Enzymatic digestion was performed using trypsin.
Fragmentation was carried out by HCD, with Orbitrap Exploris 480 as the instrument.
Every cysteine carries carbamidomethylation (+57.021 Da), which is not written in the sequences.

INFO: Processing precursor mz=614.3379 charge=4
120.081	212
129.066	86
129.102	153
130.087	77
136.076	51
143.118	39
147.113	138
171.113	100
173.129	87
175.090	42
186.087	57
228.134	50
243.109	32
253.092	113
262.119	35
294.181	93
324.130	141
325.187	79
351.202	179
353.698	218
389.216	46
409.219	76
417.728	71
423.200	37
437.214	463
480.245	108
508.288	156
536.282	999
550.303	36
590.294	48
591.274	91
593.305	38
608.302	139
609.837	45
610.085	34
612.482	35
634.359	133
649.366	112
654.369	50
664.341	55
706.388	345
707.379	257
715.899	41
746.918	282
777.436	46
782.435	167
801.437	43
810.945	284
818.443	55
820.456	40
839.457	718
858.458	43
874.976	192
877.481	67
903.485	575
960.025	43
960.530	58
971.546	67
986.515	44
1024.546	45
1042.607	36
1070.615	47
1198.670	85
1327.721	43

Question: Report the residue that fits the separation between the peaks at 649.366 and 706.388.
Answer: They sit 57.022 apart, and that matches glycine (G) (residue mass 57.021).

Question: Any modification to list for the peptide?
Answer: Nope.

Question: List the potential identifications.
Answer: HDALVIGAGGAGLRAAFGLVQEGFK (confidence 0.99)

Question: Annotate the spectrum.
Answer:
imm F 120.081
internal-GA 129.066
y1-H2O 129.102
y1-NH3 130.087
internal-IG-CO 143.118
y1 147.113
internal-IG 171.113
internal-GAG 186.087
internal-VQ 228.134
internal-GAGG 243.109
b2 253.092
y2 294.181
b3 324.130
b6²⁺ 325.187
y3 351.202
b7²⁺ 353.698
b8²⁺ 389.216
a4 409.219
b9²⁺ 417.728
b4 437.214
y4 480.245
a5 508.288
b5 536.282
y5-H2O 590.294
y5-NH3 591.274
y5 608.302
prec-H2O⁴⁺ 609.837
prec-NH3⁴⁺ 610.085
b6 649.366
b7 706.388
y6 707.379
b16²⁺ 715.899
y14²⁺ 746.918
y15²⁺ 782.435
y16²⁺ 810.945
y7 820.456
y17²⁺ 839.457
y18²⁺ 874.976
y8 877.481
y19²⁺ 903.485
y20²⁺ 960.025
y20²⁺+i 960.530
y9 1024.546

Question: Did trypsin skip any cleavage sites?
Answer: 1; cleavage was missed after R14.

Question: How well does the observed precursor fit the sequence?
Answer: Since the calculated m/z is 614.3368, the error works out to +1.9 ppm.

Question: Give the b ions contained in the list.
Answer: b2, b3, b4, b5, b6, b7, b8, b9 and b16.